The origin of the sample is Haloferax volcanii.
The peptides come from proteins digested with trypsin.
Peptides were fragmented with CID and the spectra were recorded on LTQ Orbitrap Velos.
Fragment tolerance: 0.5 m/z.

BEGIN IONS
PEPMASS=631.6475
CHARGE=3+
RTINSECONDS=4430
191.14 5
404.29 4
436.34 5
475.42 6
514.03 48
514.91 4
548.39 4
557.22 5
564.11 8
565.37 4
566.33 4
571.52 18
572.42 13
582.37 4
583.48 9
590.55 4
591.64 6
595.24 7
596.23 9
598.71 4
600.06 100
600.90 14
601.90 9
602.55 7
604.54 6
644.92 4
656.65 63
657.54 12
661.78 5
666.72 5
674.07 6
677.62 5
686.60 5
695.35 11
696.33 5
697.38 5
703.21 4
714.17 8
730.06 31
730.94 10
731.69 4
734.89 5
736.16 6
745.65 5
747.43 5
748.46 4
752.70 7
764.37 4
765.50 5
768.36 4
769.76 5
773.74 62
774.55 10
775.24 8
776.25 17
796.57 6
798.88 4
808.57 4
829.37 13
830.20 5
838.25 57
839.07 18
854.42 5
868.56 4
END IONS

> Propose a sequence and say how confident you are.
AFESFLGDPSRNPAGTAR
Conf.: confident, 99%
Lower-ranked matches: n/a

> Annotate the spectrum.
y12^2 (600.06), y13^2 (656.65), y15^2 (773.74), y16^2 (838.25), y10^2 (514.03), y14^2 (730.06), y11^2 (571.52), b6 (695.35), y5 (475.42), b6 13C (696.33), y4 (404.29), b5 (582.37)

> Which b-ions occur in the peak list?
b5 and b6.